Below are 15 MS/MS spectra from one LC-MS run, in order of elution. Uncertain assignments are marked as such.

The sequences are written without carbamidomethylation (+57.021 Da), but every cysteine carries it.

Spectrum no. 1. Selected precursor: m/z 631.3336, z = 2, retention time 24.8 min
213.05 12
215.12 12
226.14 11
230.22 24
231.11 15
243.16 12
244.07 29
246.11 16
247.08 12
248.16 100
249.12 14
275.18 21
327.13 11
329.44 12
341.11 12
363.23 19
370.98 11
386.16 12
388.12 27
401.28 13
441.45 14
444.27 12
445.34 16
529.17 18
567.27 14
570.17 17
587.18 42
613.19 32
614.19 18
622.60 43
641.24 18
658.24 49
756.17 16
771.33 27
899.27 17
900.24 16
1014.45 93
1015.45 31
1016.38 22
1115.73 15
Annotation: 248.16 (y(2) +TK), 363.23 (y(3) +D), 401.28 (b(3) +RML), 529.17 (b(4) +Q), 658.24 (b(5) +E), 771.33 (b(6) +L), 386.16 (b(6)++), 899.27 (b(7) +Q), 1014.45 (b(8) +D), 641.24 (b(5)-NH3), 622.60 (p-H2O++), 1015.45 (b(8) M+1)
ID: RMLQELQDTK [0.99]
Intensity explained: 48%
Backbone bonds with an ion: 6 of 9
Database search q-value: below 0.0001
Species: Bacillus subtilis
Stretches of unproven order: R1-L3, T9-K10

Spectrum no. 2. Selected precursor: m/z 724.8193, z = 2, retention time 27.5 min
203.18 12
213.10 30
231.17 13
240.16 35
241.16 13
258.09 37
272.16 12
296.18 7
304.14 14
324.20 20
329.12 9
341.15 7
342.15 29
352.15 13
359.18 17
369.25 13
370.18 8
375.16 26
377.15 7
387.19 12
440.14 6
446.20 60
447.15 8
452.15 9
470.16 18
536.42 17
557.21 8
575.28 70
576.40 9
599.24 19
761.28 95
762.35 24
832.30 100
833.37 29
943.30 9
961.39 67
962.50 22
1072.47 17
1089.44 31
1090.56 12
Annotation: 304.14 (y(2) +ER), 375.16 (y(3) +A), 446.20 (y(4) +A), 575.28 (y(5) +E), 761.28 (y(6) +W), 832.30 (y(7) +A), 961.39 (y(8) +E), 1089.44 (y(9) +Q), 231.17 (b(2) +ET), 557.21 (y(5)-H2O), 943.30 (y(8)-H2O), 1072.47 (y(9)-NH3), 536.42 (y(9)-H2O++), 213.10 (b(2)-H2O), 342.15 (b(3)-H2O), 470.16 (b(4)-H2O), 599.24 (b(5)-H2O), 203.18 (a(2)), 447.15 (y(4) M+1), 576.40 (y(5) M+1), 762.35 (y(6) M+1), 833.37 (y(7) M+1), 962.50 (y(8) M+1), 1090.56 (y(9) M+1)
ID: ETEQEAWEAAER [0.99]
Intensity explained: 77%
Backbone bonds with an ion: 9 of 11
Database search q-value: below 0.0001
Species: Bacillus subtilis
Stretches of unproven order: E1-T2, E11-R12

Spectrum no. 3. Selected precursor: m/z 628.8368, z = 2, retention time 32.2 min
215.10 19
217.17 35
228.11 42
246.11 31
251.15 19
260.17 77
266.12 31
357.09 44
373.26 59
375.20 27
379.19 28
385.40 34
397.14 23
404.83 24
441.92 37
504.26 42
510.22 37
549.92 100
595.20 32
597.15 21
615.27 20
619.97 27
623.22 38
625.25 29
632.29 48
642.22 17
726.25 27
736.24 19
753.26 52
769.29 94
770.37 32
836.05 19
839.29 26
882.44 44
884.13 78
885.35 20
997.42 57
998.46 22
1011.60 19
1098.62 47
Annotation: 260.17 (y(2) +LK), 373.26 (y(3) +L), 504.26 (y(4) +M), 632.29 (y(5) +Q), 769.29 (y(6) +H), 385.40 (y(6)++), 882.44 (y(7) +L), 441.92 (y(7)++), 1011.60 (y(8) +E), 1098.62 (y(9) +S), 549.92 (y(9)++), 246.11 (b(3) +SAS), 375.20 (b(4) +E), 625.25 (b(6) +LH), 753.26 (b(7) +Q), 997.42 (b(9) +ML), 615.27 (y(5)-NH3), 228.11 (b(3)-H2O), 357.09 (b(4)-H2O), 736.24 (b(7)-NH3), 619.97 (p-H2O++), 770.37 (y(6) M+1), 998.46 (b(9) M+1)
ID: SASELHQMLLK [0.99]
Intensity explained: 67%
Backbone bonds with an ion: 8 of 10
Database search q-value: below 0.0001
Species: Bacillus subtilis
Stretches of unproven order: S1-A2, L10-K11

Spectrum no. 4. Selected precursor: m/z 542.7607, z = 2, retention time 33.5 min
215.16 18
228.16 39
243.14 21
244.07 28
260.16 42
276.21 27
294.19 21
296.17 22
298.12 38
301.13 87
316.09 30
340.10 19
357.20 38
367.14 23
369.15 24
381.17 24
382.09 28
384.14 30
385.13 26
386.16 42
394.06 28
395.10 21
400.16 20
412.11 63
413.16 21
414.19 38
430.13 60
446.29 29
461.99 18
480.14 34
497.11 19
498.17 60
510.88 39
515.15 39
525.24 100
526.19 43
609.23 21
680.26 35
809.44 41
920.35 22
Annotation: 260.16 (y(2) +LK), 446.29 (y(3) +W), 609.23 (y(4) +Y), 680.26 (y(5) +A), 809.44 (y(6) +E), 276.21 (b(2) +M[+15.9949]Q), 243.14 (y(2)-NH3), 920.35 (b(7)-H2O)
ID: M[+15.9949]QEAYWLK [0.90]
Intensity explained: 17%
Backbone bonds with an ion: 5 of 7
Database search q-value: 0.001
Species: Bacillus subtilis
Stretches of unproven order: M1-Q2, L7-K8

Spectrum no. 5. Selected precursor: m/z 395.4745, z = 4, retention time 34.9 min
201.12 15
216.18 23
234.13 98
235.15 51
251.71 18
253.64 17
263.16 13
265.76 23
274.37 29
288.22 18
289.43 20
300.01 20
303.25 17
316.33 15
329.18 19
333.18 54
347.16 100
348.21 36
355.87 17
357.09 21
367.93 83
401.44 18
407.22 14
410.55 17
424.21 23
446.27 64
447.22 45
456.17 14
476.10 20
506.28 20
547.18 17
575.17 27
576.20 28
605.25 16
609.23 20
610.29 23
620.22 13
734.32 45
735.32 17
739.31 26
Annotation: 333.18 (y(2) +WK), 547.18 (y(4) +DV), 407.22 (b(3) +LRH), 506.28 (b(4) +V), 253.64 (b(4)++), 605.25 (b(5) +V), 303.25 (b(5)++), 734.32 (b(6) +E), 367.93 (b(6)++), 424.21 (b(7)++ +I), 735.32 (b(6) M+1)
ID: LRHVVEIANDVWK [0.99]
Intensity explained: 27%
Backbone bonds with an ion: 7 of 12
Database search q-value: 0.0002
Species: Bacillus subtilis
Stretches of unproven order: L1-H3, A8-N9, D10-V11, W12-K13

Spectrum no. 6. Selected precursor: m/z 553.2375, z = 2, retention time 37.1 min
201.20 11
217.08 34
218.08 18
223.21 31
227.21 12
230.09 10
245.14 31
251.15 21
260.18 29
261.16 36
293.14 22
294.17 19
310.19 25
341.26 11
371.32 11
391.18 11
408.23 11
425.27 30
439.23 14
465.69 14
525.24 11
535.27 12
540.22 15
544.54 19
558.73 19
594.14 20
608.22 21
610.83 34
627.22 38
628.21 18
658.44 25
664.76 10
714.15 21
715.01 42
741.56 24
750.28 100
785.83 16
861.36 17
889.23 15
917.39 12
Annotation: 310.19 (y(2) +YK), 714.15 (y(5) +CPF), 861.36 (y(6) +F), 245.14 (b(2) +ED), 293.14 (y(2)-NH3), 439.23 (y(3)-H2O), 217.08 (a(2)), 544.54 (p-H2O++)
ID: EDFCPFYK [0.90]
Intensity explained: 20%
Backbone bonds with an ion: 3 of 7
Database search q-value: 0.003
Species: Bacillus subtilis
Stretches of unproven order: E1-D2, C4-F6, Y7-K8

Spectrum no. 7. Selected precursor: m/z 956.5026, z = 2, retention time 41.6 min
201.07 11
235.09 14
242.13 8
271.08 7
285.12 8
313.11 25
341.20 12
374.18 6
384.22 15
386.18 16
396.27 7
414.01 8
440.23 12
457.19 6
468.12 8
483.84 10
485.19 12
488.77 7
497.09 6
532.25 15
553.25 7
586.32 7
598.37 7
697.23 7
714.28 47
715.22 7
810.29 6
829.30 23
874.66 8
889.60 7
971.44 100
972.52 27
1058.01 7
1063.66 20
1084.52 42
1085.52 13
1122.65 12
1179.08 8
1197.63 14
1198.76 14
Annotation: 553.25 (y(4)), 971.44 (y(8)), 1084.52 (y(9) +L), 1197.63 (y(10) +I), 714.28 (y(12)++ +ET), 201.07 (b(2) +AE), 386.18 (b(4) +AN), 485.19 (b(5) +V), 285.12 (y(2)-H2O), 468.12 (b(5)-NH3), 697.23 (b(7)-H2O), 810.29 (b(8)-H2O), 457.19 (a(5)), 586.32 (a(6)), 972.52 (y(8) M+1), 1085.52 (y(9) M+1)
ID: AEANVETILPGYTHLQR [0.99]
Intensity explained: 56%
Backbone bonds with an ion: 7 of 16
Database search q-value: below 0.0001
Species: Bacillus subtilis
Stretches of unproven order: A1-E2, A3-N4, E6-T7, P10-T13, H14-R17

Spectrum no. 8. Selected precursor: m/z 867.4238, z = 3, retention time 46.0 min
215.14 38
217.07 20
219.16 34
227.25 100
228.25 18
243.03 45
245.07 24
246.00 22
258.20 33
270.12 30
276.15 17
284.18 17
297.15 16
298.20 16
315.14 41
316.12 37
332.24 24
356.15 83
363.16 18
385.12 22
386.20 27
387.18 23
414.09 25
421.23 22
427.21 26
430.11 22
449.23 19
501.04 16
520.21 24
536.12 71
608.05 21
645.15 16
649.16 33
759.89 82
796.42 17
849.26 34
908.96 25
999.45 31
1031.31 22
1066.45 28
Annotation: 276.15 (y(2) +EK), 363.16 (y(3) +S), 608.05 (y(5) +NM), 999.45 (y(8) +YEV), 759.89 (y(13)++), 908.96 (y(16)++ +ANI), 1031.31 (y(18)++ +DE), 1066.45 (y(19)++ +A), 227.25 (b(2) +IL), 356.15 (b(3) +E)
ID: ILELADEANIPADHVYEVNMSEK [0.90]
Intensity explained: 34%
Backbone bonds with an ion: 10 of 22
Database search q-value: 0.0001
Species: Bacillus subtilis
Stretches of unproven order: D6-E7, A8-I10, P11-V15, Y16-V18, N19-M20, E22-K23

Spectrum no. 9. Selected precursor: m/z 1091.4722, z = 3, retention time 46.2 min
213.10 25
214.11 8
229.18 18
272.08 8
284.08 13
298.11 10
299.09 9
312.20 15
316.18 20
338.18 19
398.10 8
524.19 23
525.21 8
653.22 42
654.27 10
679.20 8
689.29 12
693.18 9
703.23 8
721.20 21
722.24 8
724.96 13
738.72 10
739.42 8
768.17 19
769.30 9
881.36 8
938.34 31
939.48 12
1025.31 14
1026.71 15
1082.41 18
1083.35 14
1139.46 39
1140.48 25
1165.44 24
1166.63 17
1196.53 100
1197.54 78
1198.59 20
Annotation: 338.18 (y(2) +YR), 524.19 (y(3) +W), 653.22 (y(4) +E), 768.17 (y(5) +D), 881.36 (y(6) +L), 938.34 (y(7) +G), 1025.31 (y(8) +S), 1082.41 (y(9) +G), 1139.46 (y(10) +G), 316.18 (b(3) +DAE), 721.20 (b(7)), 1165.44 (b(11)), 689.29 (b(13)++ +PD), 738.72 (b(14)++ +V), 298.11 (b(3)-H2O), 703.23 (b(7)-H2O), 1196.53 (y(11) or b(24)++), 525.21 (y(3) M+1), 654.27 (y(4) M+1), 722.24 (b(7) M+1), 769.30 (y(5) M+1), 939.48 (y(7) M+1), 1083.35 (y(9) M+1), 1140.48 (y(10) M+1), 1166.63 (b(11) M+1)
ID: DAEGNPHPEM[+15.9949]APDVVNNSWGGGSGLDEWYR [0.99]
Intensity explained: 67%
Backbone bonds with an ion: 14 of 29
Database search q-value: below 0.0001
Species: Bacillus subtilis
Stretches of unproven order: D1-E3, G4-H7, P8-A11, P12-D13, V15-G20, Y29-R30

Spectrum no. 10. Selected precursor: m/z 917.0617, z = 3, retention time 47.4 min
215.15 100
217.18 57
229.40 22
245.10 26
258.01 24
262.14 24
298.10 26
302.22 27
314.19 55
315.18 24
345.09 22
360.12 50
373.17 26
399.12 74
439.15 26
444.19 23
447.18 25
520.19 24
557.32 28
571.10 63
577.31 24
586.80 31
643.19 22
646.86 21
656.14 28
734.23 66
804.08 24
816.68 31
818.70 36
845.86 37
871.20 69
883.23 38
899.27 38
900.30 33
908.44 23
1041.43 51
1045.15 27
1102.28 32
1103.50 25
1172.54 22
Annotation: 571.10 (y(5)), 734.23 (y(6) +Y), 871.20 (y(7) +H), 1041.43 (y(9) +GI), 1172.54 (y(10) +M), 586.80 (y(10)++), 818.70 (y(14)++), 1045.15 (y(17)++ +CYE), 1102.28 (y(18)++ +D), 816.68 (y(20)+++ +PF), 215.15 (b(2) +TL), 302.22 (b(3) +S), 557.32 (b(9)++), 643.19 (b(6)-H2O), 399.12 (y(3) or b(4)), 845.86 (y(21)+++ or b(14)-H2O++), 883.23 (b(15)++ or y(15)++)
ID: TLSPFDCYEAYTEMGIHYGDSHR [0.99]
Intensity explained: 53%
Backbone bonds with an ion: 10 of 22
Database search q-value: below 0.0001
Species: Bacillus subtilis
Stretches of unproven order: T1-L2, P4-F5, C7-E9, A10-E13, G15-I16, G19-R23

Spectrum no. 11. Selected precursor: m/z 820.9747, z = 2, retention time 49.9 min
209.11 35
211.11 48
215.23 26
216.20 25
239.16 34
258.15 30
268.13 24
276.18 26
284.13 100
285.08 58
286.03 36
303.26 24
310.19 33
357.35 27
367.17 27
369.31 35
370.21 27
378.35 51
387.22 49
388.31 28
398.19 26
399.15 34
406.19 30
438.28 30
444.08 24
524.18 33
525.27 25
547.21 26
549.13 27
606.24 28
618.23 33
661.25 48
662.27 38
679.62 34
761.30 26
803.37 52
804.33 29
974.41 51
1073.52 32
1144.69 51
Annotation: 524.18 (y(4)), 661.25 (y(5) +H), 679.62 (y(12)++), 284.13 (b(3) +LAV)
ID: LAVLTAVNVVHDYVK [0.50] / something unlisted [0.50]

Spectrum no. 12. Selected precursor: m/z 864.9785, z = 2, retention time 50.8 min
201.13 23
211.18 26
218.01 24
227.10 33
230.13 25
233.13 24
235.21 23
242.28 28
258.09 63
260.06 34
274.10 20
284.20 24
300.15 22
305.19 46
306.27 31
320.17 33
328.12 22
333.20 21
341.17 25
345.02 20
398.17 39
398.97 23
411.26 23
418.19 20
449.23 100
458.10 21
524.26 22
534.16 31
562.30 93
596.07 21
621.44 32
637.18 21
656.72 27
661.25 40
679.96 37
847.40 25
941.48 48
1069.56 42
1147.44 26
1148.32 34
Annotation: 260.06 (y(2) +LK), 333.20 (b(3) +NAM[+15.9949]), 242.28 (y(2)-H2O), 341.17 (y(3)-H2O), 305.19 (a(3))
ID: NAM[+15.9949]FTGIHILANAVLK [0.60] / something unlisted [0.40]

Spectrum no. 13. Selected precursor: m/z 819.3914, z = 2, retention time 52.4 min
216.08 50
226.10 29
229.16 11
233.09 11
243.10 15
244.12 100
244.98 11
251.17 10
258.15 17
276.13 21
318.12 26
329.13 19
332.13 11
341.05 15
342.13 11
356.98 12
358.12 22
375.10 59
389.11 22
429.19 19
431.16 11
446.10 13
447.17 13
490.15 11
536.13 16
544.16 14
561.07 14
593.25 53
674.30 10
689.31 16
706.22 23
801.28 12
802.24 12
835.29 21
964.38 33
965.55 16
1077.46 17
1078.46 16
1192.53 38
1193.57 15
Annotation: 276.13 (y(2) +EK), 389.11 (y(3) +I), 536.13 (y(4) +F), 593.25 (y(5) +G), 706.22 (y(6) +L), 835.29 (y(7) +E), 964.38 (y(8) +E), 1077.46 (y(9) +L), 1192.53 (y(10) +D), 244.12 (b(2) +NE), 375.10 (b(3) +M), 446.10 (b(4) +A), 561.07 (b(5) +D), 674.30 (b(6) +L), 689.31 (y(6)-NH3), 226.10 (b(2)-H2O), 356.98 (b(3)-H2O), 358.12 (b(3)-NH3), 544.16 (b(5)-NH3), 216.08 (a(2)), 965.55 (y(8) M+1), 1193.57 (y(10) M+1)
ID: NEMADLEELGFIEK [0.99]
Intensity explained: 71%
Backbone bonds with an ion: 11 of 13
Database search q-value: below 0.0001
Species: Bacillus subtilis
Stretches of unproven order: N1-E2, E13-K14

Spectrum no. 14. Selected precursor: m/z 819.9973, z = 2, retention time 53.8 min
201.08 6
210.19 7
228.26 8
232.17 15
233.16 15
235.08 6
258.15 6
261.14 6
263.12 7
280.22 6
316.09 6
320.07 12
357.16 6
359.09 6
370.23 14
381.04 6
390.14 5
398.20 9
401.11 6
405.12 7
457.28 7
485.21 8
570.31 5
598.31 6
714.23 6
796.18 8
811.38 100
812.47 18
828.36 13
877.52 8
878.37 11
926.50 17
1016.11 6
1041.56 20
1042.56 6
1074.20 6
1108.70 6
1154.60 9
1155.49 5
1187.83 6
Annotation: 401.11 (y(3) +LLR), 926.50 (y(8)), 1041.56 (y(9) +D), 1154.60 (y(10) +I), 228.26 (b(2) +KV), 398.20 (b(4) +GL), 485.21 (b(5) +S), 598.31 (b(6) +I), 357.16 (b(7)++ +D), 828.36 (b(8) +D), 210.19 (b(2)-H2O), 381.04 (b(4)-NH3), 370.23 (a(4)), 457.28 (a(5)), 570.31 (a(6)), 1042.56 (y(9) M+1), 1155.49 (y(10) M+1)
ID: KVGLSIDDPSLLLLR [0.99]
Intensity explained: 36%
Backbone bonds with an ion: 7 of 14
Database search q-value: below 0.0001
Species: Bacillus subtilis
Stretches of unproven order: K1-V2, G3-L4, P9-L12, L13-R15

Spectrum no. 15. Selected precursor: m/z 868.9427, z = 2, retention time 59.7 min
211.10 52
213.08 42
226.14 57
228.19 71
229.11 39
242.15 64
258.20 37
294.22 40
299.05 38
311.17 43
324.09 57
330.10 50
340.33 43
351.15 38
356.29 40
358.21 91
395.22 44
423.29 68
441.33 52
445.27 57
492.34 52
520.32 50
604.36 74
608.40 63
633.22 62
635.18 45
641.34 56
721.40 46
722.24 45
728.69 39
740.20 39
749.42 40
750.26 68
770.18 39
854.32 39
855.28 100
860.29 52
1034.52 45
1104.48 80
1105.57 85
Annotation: 445.27 (y(4)), 608.40 (y(5) +Y), 721.40 (y(6) +I), 211.10 (b(2) +[-17.0265]-QV), 324.09 (b(3) +L), 423.29 (b(4) +V), 242.15 (y(2)-H2O), 520.32 (b(5)-H2O), 860.29 (p-H2O++)
ID: [-17.0265]-QVLVDDYAEIYGQLK [0.90]
Intensity explained: 24%
Backbone bonds with an ion: 6 of 14
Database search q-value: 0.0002
Species: Bacillus subtilis
Stretches of unproven order: Q1-V2, D5-E9, G12-K15

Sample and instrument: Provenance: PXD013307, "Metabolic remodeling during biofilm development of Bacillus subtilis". The biological material was derived from Bacillus subtilis subsp. subtilis NCIB 3610 = ATCC 6051 = DSM 10. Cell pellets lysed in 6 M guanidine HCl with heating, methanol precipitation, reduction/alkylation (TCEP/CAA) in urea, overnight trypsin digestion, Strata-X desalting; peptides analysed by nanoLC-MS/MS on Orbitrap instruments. The sample: strain: NCIB 3610; material: pellicle biofilm cells; time: 32 h. Proteolysis was carried out with trypsin. How were the ions fragmented? By HCD. Fragment masses are of low resolution, good to about 0.5 m/z.